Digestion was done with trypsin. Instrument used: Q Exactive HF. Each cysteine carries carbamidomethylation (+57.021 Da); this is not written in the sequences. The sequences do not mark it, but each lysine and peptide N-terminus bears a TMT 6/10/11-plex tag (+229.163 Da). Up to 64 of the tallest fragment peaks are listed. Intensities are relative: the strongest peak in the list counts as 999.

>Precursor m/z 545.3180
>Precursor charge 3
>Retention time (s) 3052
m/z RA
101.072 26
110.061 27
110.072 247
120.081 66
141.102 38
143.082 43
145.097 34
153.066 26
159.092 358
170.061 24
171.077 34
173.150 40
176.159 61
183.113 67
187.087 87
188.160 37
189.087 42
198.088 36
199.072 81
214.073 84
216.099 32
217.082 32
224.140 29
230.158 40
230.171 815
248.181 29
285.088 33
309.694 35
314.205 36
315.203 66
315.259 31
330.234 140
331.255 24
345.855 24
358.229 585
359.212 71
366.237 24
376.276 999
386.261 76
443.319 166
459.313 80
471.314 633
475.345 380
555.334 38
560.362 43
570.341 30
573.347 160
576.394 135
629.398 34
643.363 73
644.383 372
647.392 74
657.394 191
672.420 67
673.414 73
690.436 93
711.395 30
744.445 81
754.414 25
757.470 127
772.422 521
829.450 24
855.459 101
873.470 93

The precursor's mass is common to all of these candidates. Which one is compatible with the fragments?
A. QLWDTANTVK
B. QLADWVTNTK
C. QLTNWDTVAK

A, that is, QLWDTANTVK. Matched b and y ions by option: 9 for A, 3 for B and 3 for C.

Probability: 99%
Explained peaks: imm Q = 101.072 | imm W = 159.092 | int(DT-CO) = 189.087 | int(NT-H2O) = 198.088 | int(DT-H2O) = 199.072 | int(NT) = 216.099 | int(DT) = 217.082 | intact tag = 230.171 | a1 = 330.234 | b1 = 358.229 | y1 = 376.276 | a2 = 443.319 | b2 = 471.314 | y2 = 475.345 | y3 = 576.394 | a3 = 629.398 | b3 = 657.394 | y4-H2O = 672.420 | y4-NH3 = 673.414 | y4 = 690.436 | y5-NH3 = 744.445 | b4-H2O = 754.414 | b4 = 772.422 | b5-H2O = 855.459 | b5 = 873.470
Probable co-eluting peptide: EITALAPSTM[Oxidation]K [z=3] - b3 = 573.347 | b4 = 644.383 | y4 = 711.395 | b5 = 757.470